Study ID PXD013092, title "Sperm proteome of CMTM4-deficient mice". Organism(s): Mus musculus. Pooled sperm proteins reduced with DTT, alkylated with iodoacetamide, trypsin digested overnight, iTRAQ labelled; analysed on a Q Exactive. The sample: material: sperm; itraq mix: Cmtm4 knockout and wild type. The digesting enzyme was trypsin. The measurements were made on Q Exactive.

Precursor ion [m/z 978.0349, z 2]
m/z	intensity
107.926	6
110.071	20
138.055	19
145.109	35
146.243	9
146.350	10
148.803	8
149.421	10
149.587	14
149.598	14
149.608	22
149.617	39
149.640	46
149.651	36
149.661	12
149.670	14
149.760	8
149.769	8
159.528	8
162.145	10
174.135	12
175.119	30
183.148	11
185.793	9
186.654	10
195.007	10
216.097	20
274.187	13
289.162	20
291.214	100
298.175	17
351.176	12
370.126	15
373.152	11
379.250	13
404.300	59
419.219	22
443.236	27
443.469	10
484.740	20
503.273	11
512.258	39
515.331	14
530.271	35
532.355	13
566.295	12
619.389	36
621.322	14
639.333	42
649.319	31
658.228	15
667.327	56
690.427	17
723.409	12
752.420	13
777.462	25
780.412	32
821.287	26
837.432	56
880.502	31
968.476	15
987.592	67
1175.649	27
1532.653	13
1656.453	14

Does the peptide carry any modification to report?
Yes. On the peptide: an iTRAQ 4-plex tag on the N-terminus and an iTRAQ 4-plex tag on K17.

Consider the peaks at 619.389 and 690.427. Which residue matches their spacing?
Peak-to-peak difference 71.038; matches alanine (A), residue mass 71.037.

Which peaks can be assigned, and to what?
[(291.214, "y1+"), (404.300, "y2+"), (532.355, "y3+"), (619.389, "y4+"), (690.427, "y5+"), (777.462, "y6+"), (987.592, "y8+"), (1175.649, "y10+"), (289.162, "b2+"), (443.236, "b4+"), (530.271, "b5+"), (667.327, "b6+"), (780.412, "b7+"), (837.432, "b8+"), (419.219, "b8++"), (968.476, "b9+"), (484.740, "b9++"), (274.187, "y1-NH3+"), (515.331, "y3-NH3+"), (512.258, "b5-H2O+"), (649.319, "b6-H2O+"), (174.135, "a1+"), (639.333, "a6+"), (752.420, "a7+"), (216.097, "internal-SQ"), (298.175, "internal-PLS"), (110.071, "imm H"), (145.109, "cleaved tag")]

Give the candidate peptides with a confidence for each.
(itraq4)-GSPGSHLGMPLSASQIK(itraq4) [99%]

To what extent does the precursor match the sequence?
Taking 978.0348 as the calculated m/z, the error equals +0.1 ppm.

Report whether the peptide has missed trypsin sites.
None were missed.